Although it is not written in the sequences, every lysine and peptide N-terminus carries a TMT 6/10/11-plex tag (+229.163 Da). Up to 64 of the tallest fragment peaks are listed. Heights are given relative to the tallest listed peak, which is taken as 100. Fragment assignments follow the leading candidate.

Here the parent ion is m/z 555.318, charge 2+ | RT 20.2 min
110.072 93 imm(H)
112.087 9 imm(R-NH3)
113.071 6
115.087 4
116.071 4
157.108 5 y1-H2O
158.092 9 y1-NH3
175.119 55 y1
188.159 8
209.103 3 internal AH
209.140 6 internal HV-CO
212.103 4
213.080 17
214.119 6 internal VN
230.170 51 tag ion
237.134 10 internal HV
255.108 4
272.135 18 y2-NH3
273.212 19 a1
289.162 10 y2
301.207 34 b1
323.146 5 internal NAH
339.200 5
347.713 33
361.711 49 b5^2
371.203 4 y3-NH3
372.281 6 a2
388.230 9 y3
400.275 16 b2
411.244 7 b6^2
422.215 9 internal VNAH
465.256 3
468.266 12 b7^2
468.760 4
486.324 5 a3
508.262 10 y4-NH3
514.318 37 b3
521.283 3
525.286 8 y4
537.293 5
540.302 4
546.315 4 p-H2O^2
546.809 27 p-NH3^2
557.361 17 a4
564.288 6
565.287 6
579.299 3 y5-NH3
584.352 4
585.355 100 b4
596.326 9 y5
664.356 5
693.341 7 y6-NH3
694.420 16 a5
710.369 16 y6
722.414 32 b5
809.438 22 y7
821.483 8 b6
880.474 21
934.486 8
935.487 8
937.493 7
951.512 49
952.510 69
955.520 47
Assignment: AVNAHVNR
Posterior probability: 0.99
Modified residues: only the fixed ones
Explained intensity: 70%
Bonds covered: 7 of 7
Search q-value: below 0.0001
Protein: Nipsnap homolog 3B (NIPSNAP3A, A0A9L0T788)
Protein positions: 148-155
Precursor neutral mass: 1108.621 Da

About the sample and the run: Taxon: Equus caballus. Snap-frozen gluteal muscle in RIPA buffer; FASP trypsin digest; C18 desalting; TMT10 labelling, pooled; OFFGEL fractionation into 12 fractions; EASY-nLC 1200 C18 nano-LC; Q Exactive HF-X, top 20 HCD. Sample conditions: strain: Warmblood; material: gluteus medius muscle; mixed groups: myofibrillar myopathy and control horses in one TMT10 set; extract: RIPA buffer protein extract, tryptic peptides. Enzyme used for proteolysis: trypsin.